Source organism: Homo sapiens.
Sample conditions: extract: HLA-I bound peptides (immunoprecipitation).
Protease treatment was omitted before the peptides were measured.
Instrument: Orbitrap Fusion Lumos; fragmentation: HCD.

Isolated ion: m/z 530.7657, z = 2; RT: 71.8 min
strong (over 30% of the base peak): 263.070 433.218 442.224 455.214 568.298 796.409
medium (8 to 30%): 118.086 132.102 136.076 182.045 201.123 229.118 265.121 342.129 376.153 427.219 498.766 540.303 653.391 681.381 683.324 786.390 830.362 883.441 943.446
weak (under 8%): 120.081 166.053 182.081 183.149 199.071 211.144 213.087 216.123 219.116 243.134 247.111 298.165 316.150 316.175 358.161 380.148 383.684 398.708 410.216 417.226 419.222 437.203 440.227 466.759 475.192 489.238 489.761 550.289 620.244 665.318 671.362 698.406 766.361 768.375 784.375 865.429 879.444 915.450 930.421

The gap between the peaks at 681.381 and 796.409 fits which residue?
Gap: 115.028 | Match: aspartate (D) | Residue mass: 115.027

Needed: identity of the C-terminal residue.
It is valine (V).

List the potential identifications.
IPDEIIDM(+15.99)V (99%)

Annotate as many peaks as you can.
118.086 is y1, 183.149 is a2, 201.123 is y2-CH4SO, 211.144 is b2, 247.111 is y2-H2O, 265.121 is y2, 316.150 is y3-CH4SO, 342.129 is int PDE, 358.161 is int DEI, 376.153 is int IDM(+15.99), 380.148 is y3, 427.219 is a4, 437.203 is b4-H2O, 455.214 is b4, 489.238 is int IIDM(+15.99), 498.766 is parent-CH4SO²⁺, 540.303 is a5, 550.289 is b5-H2O, 568.298 is b5, 653.391 is a6, 671.362 is y6-CH4SO, 681.381 is b6, 683.324 is int PDEIID, 786.390 is y7-CH4SO, 796.409 is b7, 879.444 is b8-CH4SO, 883.441 is y8-CH4SO, 915.450 is a8, 943.446 is b8

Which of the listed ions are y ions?
y1, y2 and y3.

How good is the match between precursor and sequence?
The calculated m/z is 530.7652, so the error is +1.0 ppm.